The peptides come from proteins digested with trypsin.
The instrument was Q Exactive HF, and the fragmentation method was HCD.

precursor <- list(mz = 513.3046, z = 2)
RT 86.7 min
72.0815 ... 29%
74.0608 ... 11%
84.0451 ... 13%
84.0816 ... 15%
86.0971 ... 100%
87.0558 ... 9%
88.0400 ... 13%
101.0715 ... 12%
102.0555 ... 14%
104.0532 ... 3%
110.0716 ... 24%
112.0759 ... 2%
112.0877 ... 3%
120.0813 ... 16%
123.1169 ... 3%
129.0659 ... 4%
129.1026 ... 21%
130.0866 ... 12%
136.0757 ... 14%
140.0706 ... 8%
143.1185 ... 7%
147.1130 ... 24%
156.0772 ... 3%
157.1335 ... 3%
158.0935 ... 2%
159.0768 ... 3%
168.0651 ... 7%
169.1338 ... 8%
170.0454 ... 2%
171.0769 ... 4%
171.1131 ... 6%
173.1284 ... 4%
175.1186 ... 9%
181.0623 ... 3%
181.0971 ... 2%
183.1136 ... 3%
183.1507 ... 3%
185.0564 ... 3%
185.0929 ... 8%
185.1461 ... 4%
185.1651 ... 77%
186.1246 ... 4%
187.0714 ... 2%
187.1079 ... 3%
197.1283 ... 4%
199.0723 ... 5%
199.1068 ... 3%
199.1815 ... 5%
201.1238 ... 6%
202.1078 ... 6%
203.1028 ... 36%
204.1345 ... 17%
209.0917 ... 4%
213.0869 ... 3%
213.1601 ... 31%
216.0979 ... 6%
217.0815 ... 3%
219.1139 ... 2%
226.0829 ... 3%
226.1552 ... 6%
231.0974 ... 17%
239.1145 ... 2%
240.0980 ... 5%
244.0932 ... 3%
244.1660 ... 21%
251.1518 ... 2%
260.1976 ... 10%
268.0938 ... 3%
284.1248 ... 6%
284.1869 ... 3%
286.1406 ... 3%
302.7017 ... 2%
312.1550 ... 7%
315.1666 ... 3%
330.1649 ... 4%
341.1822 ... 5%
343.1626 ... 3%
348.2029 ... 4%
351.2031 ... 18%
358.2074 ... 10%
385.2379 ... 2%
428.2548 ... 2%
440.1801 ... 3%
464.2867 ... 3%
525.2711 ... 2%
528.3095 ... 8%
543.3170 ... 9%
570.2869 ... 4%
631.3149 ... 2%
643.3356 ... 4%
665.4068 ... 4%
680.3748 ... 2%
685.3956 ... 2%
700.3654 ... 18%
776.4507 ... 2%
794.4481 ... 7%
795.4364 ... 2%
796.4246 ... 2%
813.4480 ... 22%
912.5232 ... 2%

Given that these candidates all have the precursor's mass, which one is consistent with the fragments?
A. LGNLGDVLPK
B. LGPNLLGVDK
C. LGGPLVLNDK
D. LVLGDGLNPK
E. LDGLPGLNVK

LVLGDGLNPK, listed as D.

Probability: 0.99
Fragment annotation: V immonium = 72.0815, K-17 immonium = 84.0816, L/I immonium = 86.0971, N immonium = 87.0558, D immonium = 88.0400, y1-18 = 129.1026, y1-17 = 130.0866, internal-LG-28 = 143.1185, y1 = 147.1130, internal-LG = 171.1131, a2 = 185.1651, b2 = 213.1601, y2-18 = 226.1552, y2 = 244.1660, internal-LGD = 286.1406, y3-17 = 341.1822, internal-LGDG = 343.1626, y3 = 358.2074, y5 = 528.3095, y6 = 643.3356, y7 = 700.3654, y8-18 = 795.4364, y8-17 = 796.4246, y8 = 813.4480, y9 = 912.5232